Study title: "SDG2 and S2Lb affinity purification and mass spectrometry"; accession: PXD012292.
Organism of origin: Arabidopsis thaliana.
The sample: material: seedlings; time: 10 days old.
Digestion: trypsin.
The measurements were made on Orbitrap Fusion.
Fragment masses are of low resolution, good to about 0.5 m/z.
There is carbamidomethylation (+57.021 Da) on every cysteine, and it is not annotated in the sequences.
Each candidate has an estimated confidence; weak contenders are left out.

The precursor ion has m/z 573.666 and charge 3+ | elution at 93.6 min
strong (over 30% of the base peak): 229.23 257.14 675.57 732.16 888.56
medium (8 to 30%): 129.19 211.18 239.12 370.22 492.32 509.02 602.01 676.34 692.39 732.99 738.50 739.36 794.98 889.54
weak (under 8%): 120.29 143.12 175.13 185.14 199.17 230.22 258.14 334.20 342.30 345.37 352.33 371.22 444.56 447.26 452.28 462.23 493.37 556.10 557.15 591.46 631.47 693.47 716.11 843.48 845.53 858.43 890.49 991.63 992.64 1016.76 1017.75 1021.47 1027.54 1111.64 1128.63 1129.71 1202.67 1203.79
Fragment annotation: 175.13 is y1 +R; 345.37 is y3 +GI; 492.32 is y4 +F; 591.46 is y5 +V; 692.39 is y6 +T; 888.56 is y8 +PV; 1016.76 is y9 +K; 509.02 is y9^2+; 1202.67 is y11 +GE; 602.01 is y11^2+; 675.57 is y12^2+ +F; 732.16 is y13^2+ +L; 257.14 is b2 +(ac)-TL; 129.19 is b2^2+; 370.22 is b3 +L; 1027.54 is b9; 1128.63 is b10 +T; 239.12 is b2-18; 229.23 is a2; 342.30 is a3; 371.22 is b3 iso1; 493.37 is y4 iso1; 693.47 is y6 iso1; 889.54 is y8 iso1; 1017.75 is y9 iso1
Candidate: (ac)-TLLFGEKPVTVFGIR
Certainty: strong
Molecular formula: C82H131N19O21; Monoisotopic mass: 1717.9767 Da; Matched intensity: 72%; Bond coverage: 10 of 14; Observed mass: 1717.976 Da; Order not shown by the fragments: T1-L2, G5-E6, P8-V9, G13-I14